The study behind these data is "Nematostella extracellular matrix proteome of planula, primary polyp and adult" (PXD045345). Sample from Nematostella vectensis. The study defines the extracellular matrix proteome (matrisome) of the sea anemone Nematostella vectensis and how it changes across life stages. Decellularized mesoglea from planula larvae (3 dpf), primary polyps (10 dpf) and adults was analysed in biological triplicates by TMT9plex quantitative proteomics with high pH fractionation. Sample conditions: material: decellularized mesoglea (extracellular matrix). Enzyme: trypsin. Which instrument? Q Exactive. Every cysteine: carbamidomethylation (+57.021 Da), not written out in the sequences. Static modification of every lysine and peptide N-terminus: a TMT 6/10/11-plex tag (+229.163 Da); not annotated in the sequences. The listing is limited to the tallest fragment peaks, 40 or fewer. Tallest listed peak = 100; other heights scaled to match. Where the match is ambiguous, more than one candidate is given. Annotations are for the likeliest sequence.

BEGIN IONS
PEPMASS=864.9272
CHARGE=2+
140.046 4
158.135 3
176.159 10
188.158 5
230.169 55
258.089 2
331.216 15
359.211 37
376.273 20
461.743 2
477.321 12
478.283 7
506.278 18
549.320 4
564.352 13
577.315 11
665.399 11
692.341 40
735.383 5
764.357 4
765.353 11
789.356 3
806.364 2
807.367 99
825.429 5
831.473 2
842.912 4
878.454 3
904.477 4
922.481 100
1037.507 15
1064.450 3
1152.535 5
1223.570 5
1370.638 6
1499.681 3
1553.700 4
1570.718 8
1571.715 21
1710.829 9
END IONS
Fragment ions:
| m/z | ion |
|---|---|
| 230.17 | intact tag |
| 258.09 | int PC |
| 331.22 | a1 |
| 359.21 | b1 |
| 376.27 | y1 |
| 461.74 | y6 2+ |
| 477.32 | y2 |
| 478.28 | a2 |
| 506.28 | b2 |
| 549.32 | a3 |
| 564.35 | y3 |
| 577.32 | b3 |
| 665.40 | y4 |
| 692.34 | b4 |
| 789.36 | b5-H2O |
| 807.37 | b5 |
| 825.43 | y5 |
| 904.48 | y6-H2O |
| 922.48 | y6 |
| 1037.51 | y7 |
| 1064.45 | b7 |
| 1152.54 | y8 |
| 1223.57 | y9 |
| 1370.64 | y10 |
Peptide call: EFADDPCTSTK (firm)
Formula: C68[13C]8H119N15[15N]2O26S | Theoretical neutral mass: 1727.8442 Da | Mass error: -2.5 ppm | Cleavages seen: 10 of 10 | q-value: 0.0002 | Source protein: Catenin alpha (NEMVEDRAFT_v1g82641, A7RIF5) | Protein's organism: Nematostella vectensis | Precursor neutral mass: 1727.840 Da